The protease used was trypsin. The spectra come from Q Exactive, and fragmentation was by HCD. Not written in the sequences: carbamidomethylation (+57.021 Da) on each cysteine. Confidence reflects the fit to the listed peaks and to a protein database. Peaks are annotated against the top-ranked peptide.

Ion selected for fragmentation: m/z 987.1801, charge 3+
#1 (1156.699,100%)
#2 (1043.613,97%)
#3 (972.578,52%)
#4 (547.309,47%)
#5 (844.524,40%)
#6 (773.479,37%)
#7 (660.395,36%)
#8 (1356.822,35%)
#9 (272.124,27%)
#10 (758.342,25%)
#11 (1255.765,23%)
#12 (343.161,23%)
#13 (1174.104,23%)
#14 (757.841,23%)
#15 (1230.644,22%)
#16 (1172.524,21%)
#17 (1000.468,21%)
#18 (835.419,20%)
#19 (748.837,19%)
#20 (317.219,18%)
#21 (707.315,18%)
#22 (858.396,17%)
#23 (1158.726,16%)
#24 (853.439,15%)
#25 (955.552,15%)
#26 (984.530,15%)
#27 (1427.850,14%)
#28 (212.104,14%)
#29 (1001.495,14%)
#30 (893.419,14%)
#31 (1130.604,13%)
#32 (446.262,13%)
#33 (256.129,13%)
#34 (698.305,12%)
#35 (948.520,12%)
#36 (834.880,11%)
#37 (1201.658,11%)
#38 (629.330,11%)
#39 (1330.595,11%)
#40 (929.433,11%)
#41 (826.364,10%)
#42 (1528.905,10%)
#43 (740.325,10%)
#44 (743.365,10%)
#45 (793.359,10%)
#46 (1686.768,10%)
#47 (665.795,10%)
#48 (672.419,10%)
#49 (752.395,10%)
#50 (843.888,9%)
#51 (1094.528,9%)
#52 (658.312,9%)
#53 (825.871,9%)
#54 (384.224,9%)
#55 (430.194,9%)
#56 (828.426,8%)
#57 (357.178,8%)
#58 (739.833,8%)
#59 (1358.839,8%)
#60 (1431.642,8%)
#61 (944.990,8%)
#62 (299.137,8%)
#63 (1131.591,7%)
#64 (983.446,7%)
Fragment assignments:
b2	272.124
y3	317.219
b3	343.161
internal LAQA	384.224
b4	430.194
y4	446.262
y5	547.309
b6	629.330
y6	660.395
b14++	665.795
b15-H2O++	707.315
b7	743.365
b16-H2O++	757.841
b16-NH3++	758.342
y7	773.479
b17-H2O++	793.359
b18-H2O++	843.888
y8	844.524
b8	858.396
b19-H2O++	893.419
b9	929.433
y9-NH3	955.552
y9	972.578
b10-NH3	983.446
b10	1000.468
y10	1043.613
y11	1156.699
b12	1172.524
y12	1255.765
b14	1330.595
y13	1356.822
y14	1427.850
b15	1431.642
y15	1528.905
b18-H2O	1686.768
Call: [Carbamyl]-EVASKANDAAGDGTTTATVLAQAIITEGLK
Confidence in the match: likely
Not ruled out: none close
Observed mass: 2958.518 Da